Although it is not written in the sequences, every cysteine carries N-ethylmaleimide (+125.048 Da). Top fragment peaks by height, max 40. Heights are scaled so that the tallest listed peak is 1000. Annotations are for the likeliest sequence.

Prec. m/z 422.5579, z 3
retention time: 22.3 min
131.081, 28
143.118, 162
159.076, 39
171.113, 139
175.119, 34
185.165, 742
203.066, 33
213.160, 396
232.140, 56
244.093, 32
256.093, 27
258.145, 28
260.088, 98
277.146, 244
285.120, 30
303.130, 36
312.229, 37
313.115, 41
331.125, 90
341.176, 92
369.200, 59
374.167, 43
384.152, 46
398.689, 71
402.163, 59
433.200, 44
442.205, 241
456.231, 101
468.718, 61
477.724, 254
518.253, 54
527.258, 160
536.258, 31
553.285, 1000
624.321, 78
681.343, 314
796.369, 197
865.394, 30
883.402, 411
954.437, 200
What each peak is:
- y5, 553.29
- a2, 185.17
- y9, 883.40
- b2, 213.16
- y7, 681.34
- y10²⁺, 477.72
- y5²⁺, 277.15
- y9²⁺, 442.21
- y10, 954.44
- y8, 796.37
- int(VA-CO), 143.12
- y11²⁺, 527.26
- int(VA), 171.11
- y4, 456.23
- int(SDG), 260.09
- y7²⁺, 341.18
- int(ASDG), 331.13
- y6, 624.32
- y8²⁺, 398.69
- y10-H2O²⁺, 468.72
- y3, 369.20
- y2, 232.14
- y11-H2O²⁺, 518.25
- y9-H2O²⁺, 433.20
- int(AS), 159.08
- b3, 312.23
- y1, 175.12
- int(SD), 203.07
- int(DGA), 244.09
- y5-NH3, 536.26
- y9-H2O, 865.39
- int(VAS), 258.15
- int(AS-CO), 131.08
Sequence: VLVASDGAPSHGR
Chance of being right: 0.99
Competing matches: nothing close
PTMs: none
Explained intensity: 95%
Backbone bonds with an ion: 11 of 12
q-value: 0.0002

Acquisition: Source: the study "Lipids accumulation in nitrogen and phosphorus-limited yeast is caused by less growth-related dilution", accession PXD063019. Species in the dataset: Yarrowia lipolytica and Rhodotorula toruloides. Sample details: strain: IFO0880; material: cells; method: label-free data-dependent acquisition, Orbitrap Fusion Lumos. Proteins were cut into peptides with trypsin. Fragmentation method: HCD.